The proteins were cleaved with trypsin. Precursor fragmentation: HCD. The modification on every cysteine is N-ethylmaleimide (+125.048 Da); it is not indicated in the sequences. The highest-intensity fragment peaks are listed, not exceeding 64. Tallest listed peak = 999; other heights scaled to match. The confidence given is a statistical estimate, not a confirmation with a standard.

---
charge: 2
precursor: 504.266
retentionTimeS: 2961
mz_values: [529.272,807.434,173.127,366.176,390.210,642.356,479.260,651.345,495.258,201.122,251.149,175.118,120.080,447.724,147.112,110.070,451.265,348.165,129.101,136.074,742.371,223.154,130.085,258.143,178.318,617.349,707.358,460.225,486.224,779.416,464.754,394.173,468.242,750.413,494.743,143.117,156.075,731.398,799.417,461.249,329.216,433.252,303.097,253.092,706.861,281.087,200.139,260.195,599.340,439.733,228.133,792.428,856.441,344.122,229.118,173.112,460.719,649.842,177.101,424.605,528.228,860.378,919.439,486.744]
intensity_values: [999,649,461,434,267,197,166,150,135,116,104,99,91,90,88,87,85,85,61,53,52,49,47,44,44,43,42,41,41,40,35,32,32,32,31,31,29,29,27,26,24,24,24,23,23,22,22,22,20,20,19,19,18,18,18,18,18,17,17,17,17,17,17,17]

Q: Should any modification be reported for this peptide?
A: Nope.

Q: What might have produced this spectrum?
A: LDHLPAADR
P(correct): 0.99

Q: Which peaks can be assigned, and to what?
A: 110.070 = immonium H | 175.118 = y(1) | 201.122 = a(2) | 223.154 = HL-CO internal | 229.118 = b(2) | 251.149 = HL internal | 253.092 = DH internal | 348.165 = b(3)-H2O | 366.176 = b(3) | 390.210 = y(7)(2+) | 447.724 = y(8)(2+) | 451.265 = a(4) | 461.249 = b(4)-H2O | 479.260 = b(4) | 495.258 = p-H2O(2+) | 529.272 = y(5) | 642.356 = y(6) | 779.416 = y(7)

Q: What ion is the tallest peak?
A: m/z 529.272 is labelled y(5), which refers to the last 5 residues (PAADR), charge 1+.

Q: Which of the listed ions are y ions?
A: y1, y5, y6, y7 and y8.

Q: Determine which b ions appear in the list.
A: b2, b3 and b4.

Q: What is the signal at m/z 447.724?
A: That's y(8)(2+) at m/z 447.724, in other words the last 8 residues (DHLPAADR), charge 2+.